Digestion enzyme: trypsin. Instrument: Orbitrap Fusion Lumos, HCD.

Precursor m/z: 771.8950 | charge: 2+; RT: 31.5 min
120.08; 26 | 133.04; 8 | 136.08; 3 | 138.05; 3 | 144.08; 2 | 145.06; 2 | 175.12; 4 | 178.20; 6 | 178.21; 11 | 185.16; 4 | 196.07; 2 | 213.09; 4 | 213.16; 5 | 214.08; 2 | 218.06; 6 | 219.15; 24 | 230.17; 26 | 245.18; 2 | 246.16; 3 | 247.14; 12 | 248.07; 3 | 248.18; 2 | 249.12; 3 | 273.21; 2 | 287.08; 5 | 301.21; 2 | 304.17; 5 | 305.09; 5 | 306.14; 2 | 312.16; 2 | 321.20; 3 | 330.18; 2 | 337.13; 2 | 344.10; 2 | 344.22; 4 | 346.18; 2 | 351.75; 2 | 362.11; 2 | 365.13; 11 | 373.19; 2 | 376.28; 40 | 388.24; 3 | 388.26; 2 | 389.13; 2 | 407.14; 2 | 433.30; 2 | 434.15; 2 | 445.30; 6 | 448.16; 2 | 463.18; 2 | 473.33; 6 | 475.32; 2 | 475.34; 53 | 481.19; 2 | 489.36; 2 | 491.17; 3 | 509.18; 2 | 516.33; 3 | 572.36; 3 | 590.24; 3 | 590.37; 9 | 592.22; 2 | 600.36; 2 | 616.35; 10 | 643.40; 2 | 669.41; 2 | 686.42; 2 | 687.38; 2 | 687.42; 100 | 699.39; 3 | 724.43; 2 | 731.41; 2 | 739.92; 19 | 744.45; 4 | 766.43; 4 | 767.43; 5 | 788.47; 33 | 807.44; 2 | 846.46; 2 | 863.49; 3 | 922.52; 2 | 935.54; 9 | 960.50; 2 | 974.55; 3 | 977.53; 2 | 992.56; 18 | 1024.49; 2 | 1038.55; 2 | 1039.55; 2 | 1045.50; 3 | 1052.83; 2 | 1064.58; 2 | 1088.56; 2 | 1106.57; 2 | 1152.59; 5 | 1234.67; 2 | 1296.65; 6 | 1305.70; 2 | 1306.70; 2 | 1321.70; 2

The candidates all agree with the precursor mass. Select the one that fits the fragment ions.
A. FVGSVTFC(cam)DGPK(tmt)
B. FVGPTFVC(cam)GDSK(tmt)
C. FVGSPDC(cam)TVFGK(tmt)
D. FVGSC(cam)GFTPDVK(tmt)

The answer is D, FVGSC(cam)GFTPDVK(tmt). Matched b and y ions: 6 for A, 4 for B, 6 for C and 11 for D.

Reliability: 99%
Annotation:
| m/z | ion |
|---|---|
| 376.28 | y1 |
| 475.34 | y2 |
| 590.37 | y3 |
| 687.42 | y4 |
| 788.47 | y5 |
| 935.54 | y6 |
| 992.56 | y7 |
| 1152.59 | y8 |
| 1296.65 | y10 |
| 247.14 | b2 |
| 304.17 | b3 |
| 572.36 | y3-H2O |
| 669.41 | y4-H2O |
| 974.55 | y7-H2O |
| 373.19 | b4-H2O |
| 590.24 | b6-H2O |
| 219.15 | a2 |
| 145.06 | GS internal |
| 213.09 | PD internal |
| 218.06 | C(cam)G internal |
| 248.07 | SC(cam) internal |
| 249.12 | FT internal |
| 287.08 | GSC(cam)-H2O internal |
| 305.09 | GSC(cam) internal |
| 306.14 | GFT internal |
| 312.16 | PDV internal |
| 346.18 | FTP internal |
| 362.11 | GSC(cam)G internal |
| 365.13 | C(cam)GF internal |
| 120.08 | F immonium |
| 133.04 | C(cam) immonium |
| 230.17 | whole tag |